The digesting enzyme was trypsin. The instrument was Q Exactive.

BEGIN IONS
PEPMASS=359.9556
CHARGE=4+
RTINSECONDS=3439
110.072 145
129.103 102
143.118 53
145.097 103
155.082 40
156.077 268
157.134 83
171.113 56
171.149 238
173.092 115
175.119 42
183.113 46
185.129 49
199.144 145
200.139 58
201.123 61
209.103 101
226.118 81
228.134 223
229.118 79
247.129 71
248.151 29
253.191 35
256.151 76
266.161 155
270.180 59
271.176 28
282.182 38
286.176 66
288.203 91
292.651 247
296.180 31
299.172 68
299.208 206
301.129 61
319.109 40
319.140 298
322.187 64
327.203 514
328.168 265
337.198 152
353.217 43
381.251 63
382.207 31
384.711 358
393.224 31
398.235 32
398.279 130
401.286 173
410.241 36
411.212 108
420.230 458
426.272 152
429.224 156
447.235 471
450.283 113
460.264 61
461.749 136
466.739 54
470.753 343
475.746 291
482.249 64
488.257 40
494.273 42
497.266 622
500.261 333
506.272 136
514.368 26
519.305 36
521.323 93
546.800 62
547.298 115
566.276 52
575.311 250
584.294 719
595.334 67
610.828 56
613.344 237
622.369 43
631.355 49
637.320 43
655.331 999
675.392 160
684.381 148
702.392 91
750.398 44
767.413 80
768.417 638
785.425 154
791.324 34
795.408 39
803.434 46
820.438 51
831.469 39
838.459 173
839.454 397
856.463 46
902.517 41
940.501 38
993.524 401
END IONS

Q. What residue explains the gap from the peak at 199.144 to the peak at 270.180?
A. With a residue mass of 71.037, alanine (A) matches the gap of 71.036.

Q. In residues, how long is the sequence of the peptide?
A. 14 residues.

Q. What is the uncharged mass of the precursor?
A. Subtract 1.00728 from the m/z and multiply the result by 4: 1435.793 Da.

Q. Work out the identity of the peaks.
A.
mz,ion
156.077,y1
319.140,y2
447.235,y3
584.294,y4
292.651,y4^2
655.331,y5
328.168,y5^2
768.417,y6
384.711,y6^2
839.454,y7
420.230,y7^2
940.501,y8
470.753,y8^2
506.272,y9^2
199.144,b2
270.180,b3
327.203,b4
426.272,b5
301.129,y2-H2O
429.224,y3-H2O
461.749,y8-H2O^2
993.524,y9-H2O
497.266,y9-H2O^2
546.800,y10-H2O^2
547.298,y10-NH3^2
575.311,y11-H2O^2
610.828,y12-H2O^2
171.149,a2
299.208,a4
398.279,a5
143.118,int VA-CO
145.097,int AT-CO
155.082,int AT-H2O
157.134,int AL-CO
171.113,int VA
173.092,int AT
185.129,int AL
209.103,int AH
228.134,int VAG
266.161,int HK
286.176,int TAL
299.172,int AGVA
322.187,int LAH
337.198,int AHK
393.224,int ALAH
450.283,int LAHK
500.261,int AHKY
110.072,H immonium

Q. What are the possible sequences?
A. VVAGVATALAHKYH - 99%

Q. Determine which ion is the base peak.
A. m/z 655.331, ion y5, the last 5 residues (AHKYH), charge 1+.

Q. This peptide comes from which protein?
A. Hemoglobin subunit beta-2 (Hbb-b2, P02089), residues 134 to 147; the same sequence is also encoded elsewhere (other genes: 3).

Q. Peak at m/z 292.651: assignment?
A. The ion y4^2 accounts for m/z 292.651: the last 4 residues (HKYH), charge 2+.